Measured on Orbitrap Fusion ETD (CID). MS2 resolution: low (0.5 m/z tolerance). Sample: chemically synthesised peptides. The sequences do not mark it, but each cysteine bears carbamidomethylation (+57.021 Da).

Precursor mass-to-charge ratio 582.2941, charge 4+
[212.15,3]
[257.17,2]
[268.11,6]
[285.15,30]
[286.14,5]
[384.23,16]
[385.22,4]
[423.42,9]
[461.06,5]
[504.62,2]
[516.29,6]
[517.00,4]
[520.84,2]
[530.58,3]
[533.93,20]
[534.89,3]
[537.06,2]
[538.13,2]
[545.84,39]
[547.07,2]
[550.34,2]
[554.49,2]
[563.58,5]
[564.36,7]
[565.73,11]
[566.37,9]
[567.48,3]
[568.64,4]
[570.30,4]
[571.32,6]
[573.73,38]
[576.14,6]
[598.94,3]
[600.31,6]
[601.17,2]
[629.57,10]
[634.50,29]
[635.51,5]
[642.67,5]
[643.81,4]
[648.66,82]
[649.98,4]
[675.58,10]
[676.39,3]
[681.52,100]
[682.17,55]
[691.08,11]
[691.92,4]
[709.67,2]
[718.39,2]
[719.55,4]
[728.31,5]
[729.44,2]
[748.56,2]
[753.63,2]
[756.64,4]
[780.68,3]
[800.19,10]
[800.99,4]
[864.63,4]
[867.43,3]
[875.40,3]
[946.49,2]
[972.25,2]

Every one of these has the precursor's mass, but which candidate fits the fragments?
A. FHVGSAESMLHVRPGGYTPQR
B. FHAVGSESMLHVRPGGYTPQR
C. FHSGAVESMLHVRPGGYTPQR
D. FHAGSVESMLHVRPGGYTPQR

Select A (FHVGSAESMLHVRPGGYTPQR). Matched b and y ions per candidate: 29 for A, 25 for B, 25 for C and 25 for D.

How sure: 0.99
Annotation: 257.17 [a2], 285.15 [b2], 384.23 [b3], 385.22 [b3 13C], 423.42 [y11+++ or b4-H2O], 533.93 [y14+++], 565.73 [y10++], 598.94 [b11++], 629.57 [y17+++], 634.50 [y11++], 648.66 [b12++ or y18+++], 675.58 [b19+++ or y19-H2O+++], 681.52 [y19+++], 682.17 [y12-H2O++], 691.08 [y12++], 728.31 [b7], 729.44 [b7 13C], 756.64 [y13++], 800.19 [y14++], 864.63 [y15++], 875.40 [y8], 946.49 [b9]